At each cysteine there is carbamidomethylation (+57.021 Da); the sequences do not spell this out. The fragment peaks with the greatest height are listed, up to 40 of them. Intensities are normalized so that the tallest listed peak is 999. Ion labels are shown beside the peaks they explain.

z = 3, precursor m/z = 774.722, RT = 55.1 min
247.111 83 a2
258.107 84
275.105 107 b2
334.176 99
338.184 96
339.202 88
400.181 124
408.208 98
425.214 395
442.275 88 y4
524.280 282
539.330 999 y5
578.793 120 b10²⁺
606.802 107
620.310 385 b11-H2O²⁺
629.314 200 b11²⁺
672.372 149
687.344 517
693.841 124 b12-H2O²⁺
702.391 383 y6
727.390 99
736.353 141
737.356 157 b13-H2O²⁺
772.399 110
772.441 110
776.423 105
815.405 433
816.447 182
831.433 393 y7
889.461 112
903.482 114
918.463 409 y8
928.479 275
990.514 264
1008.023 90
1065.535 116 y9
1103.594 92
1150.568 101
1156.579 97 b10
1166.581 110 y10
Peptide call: [+42.0106]-MTPTKPMVVETFSEYPPLGR
Assignment confidence: 35%
Neutral mass: 2321.144 Da

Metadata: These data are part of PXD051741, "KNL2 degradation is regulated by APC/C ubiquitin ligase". The sample derives from Arabidopsis thaliana. Protease used: trypsin. Spectra from maXis.